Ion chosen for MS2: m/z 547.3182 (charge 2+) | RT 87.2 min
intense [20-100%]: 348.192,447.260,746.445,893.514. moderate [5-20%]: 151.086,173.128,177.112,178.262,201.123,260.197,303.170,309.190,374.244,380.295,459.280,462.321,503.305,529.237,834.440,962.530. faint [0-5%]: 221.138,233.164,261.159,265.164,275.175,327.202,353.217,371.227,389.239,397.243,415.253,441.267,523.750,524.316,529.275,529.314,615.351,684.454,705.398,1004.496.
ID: SLFPFIEKL 99%
Chemical formula: C55H84N10O13
Share of listed intensity explained: 70%
Bond coverage: 5 of 8
Protein: Arf-GAP with SH3 domain, ANK repeat and PH domain-containing protein 3 (ASAP3, Q8TDY4)
Organism: Homo sapiens
Precursor neutral mass: 1092.622 Da
Order not shown by the fragments: S1-L2, P4-I6
Assigned peaks:
260.197,y2
389.239,y3
746.445,y6
893.514,y7
447.260,y7 2+
201.123,b2
348.192,b3
705.398,b6
834.440,b7
962.530,b8
371.227,y3-H2O
173.128,a2
233.164,int(LF-CO)
261.159,int(LF)
615.351,int(PFIEK)

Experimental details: Organism(s): Homo sapiens. Sample details: material: brain tumor tissue; clinical group: medulloblastoma; extract: HLA class I immunoprecipitation (W6/32). The peptides went into the measurement without being digested by a protease. For these measurements the instrument was Orbitrap Fusion Lumos and fragmentation was done by CID.